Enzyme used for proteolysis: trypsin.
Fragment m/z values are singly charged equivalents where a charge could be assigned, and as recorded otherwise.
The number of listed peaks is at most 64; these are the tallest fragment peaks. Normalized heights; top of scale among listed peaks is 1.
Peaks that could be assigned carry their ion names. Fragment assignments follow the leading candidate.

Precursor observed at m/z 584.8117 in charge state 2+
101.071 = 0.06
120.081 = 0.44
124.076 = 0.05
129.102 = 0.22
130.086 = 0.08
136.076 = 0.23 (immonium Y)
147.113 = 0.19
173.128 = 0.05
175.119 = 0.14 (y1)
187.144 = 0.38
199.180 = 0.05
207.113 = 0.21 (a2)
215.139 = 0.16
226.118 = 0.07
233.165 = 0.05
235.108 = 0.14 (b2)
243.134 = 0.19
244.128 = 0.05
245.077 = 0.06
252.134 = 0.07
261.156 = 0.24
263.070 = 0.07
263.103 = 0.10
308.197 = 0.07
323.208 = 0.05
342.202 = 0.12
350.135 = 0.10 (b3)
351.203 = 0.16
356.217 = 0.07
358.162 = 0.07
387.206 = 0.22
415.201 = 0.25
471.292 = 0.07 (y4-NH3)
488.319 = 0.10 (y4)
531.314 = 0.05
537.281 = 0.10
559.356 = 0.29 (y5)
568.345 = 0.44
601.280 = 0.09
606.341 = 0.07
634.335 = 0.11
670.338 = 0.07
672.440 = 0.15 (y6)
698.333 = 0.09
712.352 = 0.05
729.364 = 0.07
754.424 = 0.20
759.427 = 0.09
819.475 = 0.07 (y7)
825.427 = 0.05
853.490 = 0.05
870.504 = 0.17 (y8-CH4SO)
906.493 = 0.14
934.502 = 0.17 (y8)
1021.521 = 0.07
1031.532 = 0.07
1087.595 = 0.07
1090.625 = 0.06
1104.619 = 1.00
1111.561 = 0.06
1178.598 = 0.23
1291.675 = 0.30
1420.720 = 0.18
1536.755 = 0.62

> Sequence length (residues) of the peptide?
Residue count: 10.

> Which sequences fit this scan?
AYDM[Oxidation]IASLLR [90%]

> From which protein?
Actin-related protein 9 (LOC104248563, A0A1U7YMD8, Nicotiana sylvestris), residues 79 to 88; the same sequence is also encoded elsewhere (other genes: 2).